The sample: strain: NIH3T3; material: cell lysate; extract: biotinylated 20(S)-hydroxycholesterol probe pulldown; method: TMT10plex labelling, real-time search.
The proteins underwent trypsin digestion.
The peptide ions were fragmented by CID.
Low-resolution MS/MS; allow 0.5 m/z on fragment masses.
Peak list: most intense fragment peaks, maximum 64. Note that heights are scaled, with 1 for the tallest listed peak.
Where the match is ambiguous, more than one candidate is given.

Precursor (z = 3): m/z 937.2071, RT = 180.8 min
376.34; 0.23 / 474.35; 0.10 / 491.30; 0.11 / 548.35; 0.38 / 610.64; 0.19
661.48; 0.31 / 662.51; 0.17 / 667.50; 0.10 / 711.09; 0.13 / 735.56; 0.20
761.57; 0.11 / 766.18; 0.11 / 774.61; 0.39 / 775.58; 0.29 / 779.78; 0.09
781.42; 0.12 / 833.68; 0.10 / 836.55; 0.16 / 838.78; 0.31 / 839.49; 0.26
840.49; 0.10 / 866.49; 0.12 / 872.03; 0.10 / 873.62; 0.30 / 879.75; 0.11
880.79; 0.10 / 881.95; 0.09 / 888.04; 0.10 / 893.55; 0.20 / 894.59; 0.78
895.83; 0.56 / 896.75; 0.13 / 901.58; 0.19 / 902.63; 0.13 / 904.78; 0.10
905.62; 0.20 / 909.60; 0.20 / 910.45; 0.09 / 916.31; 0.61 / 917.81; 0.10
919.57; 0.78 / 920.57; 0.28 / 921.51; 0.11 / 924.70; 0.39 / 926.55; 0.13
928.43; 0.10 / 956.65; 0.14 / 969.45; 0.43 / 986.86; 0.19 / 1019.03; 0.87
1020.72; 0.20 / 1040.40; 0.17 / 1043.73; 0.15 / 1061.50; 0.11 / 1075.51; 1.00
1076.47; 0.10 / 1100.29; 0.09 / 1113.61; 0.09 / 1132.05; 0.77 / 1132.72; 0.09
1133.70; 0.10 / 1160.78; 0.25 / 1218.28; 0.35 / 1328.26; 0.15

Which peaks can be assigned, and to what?
y1 +K[TMT6plex] 376.34, y2 +D 491.30, y3 +G 548.35, y4 +L 661.48, y5 +L 774.61, y6 +V 873.62, y7 +M[Oxidation] 1020.72, y8 +I 1133.70, b3 +[TMT6plex]-K[TMT6plex]FV 833.68, b8++ 610.64, b12++ 838.78, b14++ +IM[Oxidation] 969.45, b15++ +V 1019.03, b16++ +L 1075.51, b17++ +L 1132.05, b11-H2O++ 766.18, y2-NH3 or b5++ 474.35, y4 M+1 662.51

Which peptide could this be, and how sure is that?
#1 [TMT6plex]-K[TMT6plex]FVGGSGQISEQIM[Oxidation]VLLGDK[TMT6plex] - 99%

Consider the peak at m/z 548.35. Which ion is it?
Peak m/z 548.35 -> y3: the last 3 residues (GDK), charge 1+.

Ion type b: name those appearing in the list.
b3, b8, b12, b14, b15, b16 and b17.

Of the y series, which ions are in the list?
y1, y2, y3, y4, y5, y6, y7 and y8.